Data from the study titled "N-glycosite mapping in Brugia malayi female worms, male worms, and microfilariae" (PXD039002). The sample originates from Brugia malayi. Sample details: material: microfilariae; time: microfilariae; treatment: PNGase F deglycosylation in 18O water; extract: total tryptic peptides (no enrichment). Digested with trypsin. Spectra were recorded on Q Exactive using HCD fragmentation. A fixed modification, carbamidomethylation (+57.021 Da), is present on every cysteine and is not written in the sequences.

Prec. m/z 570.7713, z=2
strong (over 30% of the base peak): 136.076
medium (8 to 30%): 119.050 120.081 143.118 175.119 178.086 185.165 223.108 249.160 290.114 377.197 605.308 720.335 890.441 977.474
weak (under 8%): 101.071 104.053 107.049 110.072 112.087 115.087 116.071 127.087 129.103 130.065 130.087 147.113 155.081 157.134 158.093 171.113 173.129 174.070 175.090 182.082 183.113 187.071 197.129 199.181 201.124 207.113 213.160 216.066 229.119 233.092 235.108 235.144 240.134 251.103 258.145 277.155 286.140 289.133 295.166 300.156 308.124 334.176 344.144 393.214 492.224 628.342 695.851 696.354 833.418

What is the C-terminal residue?
Arginine (R).

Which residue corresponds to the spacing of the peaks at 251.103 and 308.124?
Between the peaks lies a gap of 57.021, matching glycine (G), for which the residue mass is 57.021.

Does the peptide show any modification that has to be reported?
None.

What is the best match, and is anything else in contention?
YSGLDLDAMR (high, 99%)

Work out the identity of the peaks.
175.119 y1, 377.197 y3, 492.224 y4, 605.308 y5, 720.335 y6, 833.418 y7, 890.441 y8, 977.474 y9, 251.103 b2, 308.124 b3, 158.093 y1-NH3, 289.133 y2-NH3, 233.092 b2-H2O, 290.114 b3-H2O, 223.108 a2, 143.118 int GL-CO, 171.113 int GL, 187.071 int DA, 201.124 int LD-CO, 229.119 int LD, 240.134 int SGL-H2O, 258.145 int SGL, 286.140 int GLD, 300.156 int LDA, 344.144 int DLD, 104.053 immonium M, 112.087 immonium R-NH3, 136.076 immonium Y

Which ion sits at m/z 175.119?
m/z 175.119 = y1; the last residue (R), charge 1+.

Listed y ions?
y1, y3, y4, y5, y6, y7, y8 and y9.

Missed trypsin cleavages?
None.

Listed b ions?
b2 and b3.